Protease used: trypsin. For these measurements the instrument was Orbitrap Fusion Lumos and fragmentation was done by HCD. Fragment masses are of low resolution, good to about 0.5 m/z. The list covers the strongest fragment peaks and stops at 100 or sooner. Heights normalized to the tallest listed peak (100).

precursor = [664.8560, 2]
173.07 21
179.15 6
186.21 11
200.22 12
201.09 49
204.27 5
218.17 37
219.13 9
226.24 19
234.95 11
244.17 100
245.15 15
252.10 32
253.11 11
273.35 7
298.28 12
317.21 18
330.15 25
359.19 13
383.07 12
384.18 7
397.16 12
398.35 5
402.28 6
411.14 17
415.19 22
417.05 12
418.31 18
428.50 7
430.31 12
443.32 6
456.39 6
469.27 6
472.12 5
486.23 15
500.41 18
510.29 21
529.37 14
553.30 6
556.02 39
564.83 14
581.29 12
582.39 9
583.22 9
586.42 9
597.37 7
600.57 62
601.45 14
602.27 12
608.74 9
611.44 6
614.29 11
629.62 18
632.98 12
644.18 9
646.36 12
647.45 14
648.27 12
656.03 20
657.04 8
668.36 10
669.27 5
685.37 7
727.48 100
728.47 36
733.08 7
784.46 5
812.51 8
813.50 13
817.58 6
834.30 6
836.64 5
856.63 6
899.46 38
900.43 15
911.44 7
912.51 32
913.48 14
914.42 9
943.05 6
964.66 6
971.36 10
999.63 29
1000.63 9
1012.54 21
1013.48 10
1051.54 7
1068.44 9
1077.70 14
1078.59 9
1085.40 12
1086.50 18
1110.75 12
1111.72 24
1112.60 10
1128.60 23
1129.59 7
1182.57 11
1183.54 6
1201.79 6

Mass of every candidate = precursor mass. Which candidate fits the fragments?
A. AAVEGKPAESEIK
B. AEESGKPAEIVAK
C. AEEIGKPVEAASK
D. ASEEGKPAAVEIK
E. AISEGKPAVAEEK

B
Totals of matched b and y ions: 4 for A, 21 for B, 10 for C, 8 for D and 5 for E.

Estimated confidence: firm, 99%
Assigned peaks:
727.48 y7
201.09 b2
899.46 b9
218.17 y2
728.47 y7+i
912.51 y9
999.63 y10
330.15 b3
1128.60 y11
173.07 a2
1012.54 b10
656.03 precursor-H2O^2
317.21 y3
500.41 y10^2
900.43 b9+i
913.48 y9+i
564.83 y11^2
430.31 y4
417.05 b4
1182.57 b12
1013.48 b10+i
1000.63 y10+i
428.50 y8^2
1129.59 y11+i
1183.54 b12+i